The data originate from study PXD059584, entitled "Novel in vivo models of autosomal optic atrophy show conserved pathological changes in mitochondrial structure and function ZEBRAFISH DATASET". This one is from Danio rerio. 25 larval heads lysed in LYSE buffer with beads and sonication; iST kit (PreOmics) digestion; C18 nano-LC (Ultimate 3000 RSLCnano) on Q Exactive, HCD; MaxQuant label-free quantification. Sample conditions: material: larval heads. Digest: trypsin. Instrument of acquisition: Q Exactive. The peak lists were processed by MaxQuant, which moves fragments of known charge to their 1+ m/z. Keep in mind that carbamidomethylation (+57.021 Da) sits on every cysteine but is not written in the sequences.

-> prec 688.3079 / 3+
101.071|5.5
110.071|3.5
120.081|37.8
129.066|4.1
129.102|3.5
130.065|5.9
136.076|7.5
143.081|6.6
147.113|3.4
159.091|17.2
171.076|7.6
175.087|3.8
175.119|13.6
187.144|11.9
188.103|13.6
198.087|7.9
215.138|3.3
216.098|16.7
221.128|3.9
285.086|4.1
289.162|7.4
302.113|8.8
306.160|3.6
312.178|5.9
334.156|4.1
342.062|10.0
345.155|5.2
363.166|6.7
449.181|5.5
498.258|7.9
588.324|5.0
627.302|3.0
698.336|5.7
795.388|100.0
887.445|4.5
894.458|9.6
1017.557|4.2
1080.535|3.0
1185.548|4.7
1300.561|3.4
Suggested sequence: NTFWDVDGSM(ox)VPAEWHR
Conf.: firm, 99%
Modified residues: oxidation on M10
Formula: C92H127N25O28S
Precursor error: +0.8 ppm
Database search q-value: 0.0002
Source protein: NADH dehydrogenase [ubiquinone] 1 alpha subcomplex subunit 12 (ndufa12, Q498W6)
Precursor neutral mass: 2061.902 Da
Peaks accounted for:
101.071|5.5 n/a
110.071|3.5 Imm-H
120.081|37.8 Imm-F
129.066|4.1 n/a
129.102|3.5 n/a
130.065|5.9 n/a
136.076|7.5 n/a
143.081|6.6 n/a
147.113|3.4 n/a
159.091|17.2 Imm-W
171.076|7.6 n/a
175.087|3.8 n/a
175.119|13.6 y1
187.144|11.9 n/a
188.103|13.6 a2
198.087|7.9 b2-H2O
215.138|3.3 n/a
216.098|16.7 b2
221.128|3.9 n/a
285.086|4.1 n/a
289.162|7.4 n/a
302.113|8.8 int. WD
306.160|3.6 int. FW-CO
312.178|5.9 y2
334.156|4.1 int. FW
342.062|10.0 n/a
345.155|5.2 b3-H2O
363.166|6.7 b3
449.181|5.5 int. FWD
498.258|7.9 y3
588.324|5.0 n/a
627.302|3.0 y4
698.336|5.7 y5
795.388|100.0 y6
887.445|4.5 n/a
894.458|9.6 y7
1017.557|4.2 n/a
1080.535|3.0 n/a
1185.548|4.7 y10
1300.561|3.4 y11